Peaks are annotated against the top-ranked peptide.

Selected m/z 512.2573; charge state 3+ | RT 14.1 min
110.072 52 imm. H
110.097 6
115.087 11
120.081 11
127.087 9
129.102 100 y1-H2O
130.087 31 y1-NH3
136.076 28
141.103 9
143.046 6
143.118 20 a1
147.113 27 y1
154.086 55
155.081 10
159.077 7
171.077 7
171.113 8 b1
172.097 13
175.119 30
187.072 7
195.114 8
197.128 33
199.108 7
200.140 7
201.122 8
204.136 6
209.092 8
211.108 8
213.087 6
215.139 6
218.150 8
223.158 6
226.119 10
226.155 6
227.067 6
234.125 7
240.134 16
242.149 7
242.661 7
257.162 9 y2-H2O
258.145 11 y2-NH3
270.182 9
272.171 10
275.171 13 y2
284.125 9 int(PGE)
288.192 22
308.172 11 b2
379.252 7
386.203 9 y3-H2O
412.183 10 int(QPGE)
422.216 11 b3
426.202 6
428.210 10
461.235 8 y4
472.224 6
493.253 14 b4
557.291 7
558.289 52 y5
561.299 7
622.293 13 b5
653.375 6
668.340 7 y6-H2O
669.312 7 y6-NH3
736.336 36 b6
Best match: (+57.02)-IHNAENIQPGEQK
Conf.: 80%
Also possible: IH(+57.02)NAENIQPGEQK (10%)
Positional isomers that this scan does not fully resolve.
Protein: Eukaryotic translation initiation factor 4 gamma 1 (EIF4G1, Q04637)
Protein's organism: Homo sapiens

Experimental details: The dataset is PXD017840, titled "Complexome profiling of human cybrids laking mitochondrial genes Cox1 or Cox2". The specimen is from Homo sapiens. The protein sample was treated with trypsin for digestion. Recorded with HCD fragmentation (instrument: Q Exactive).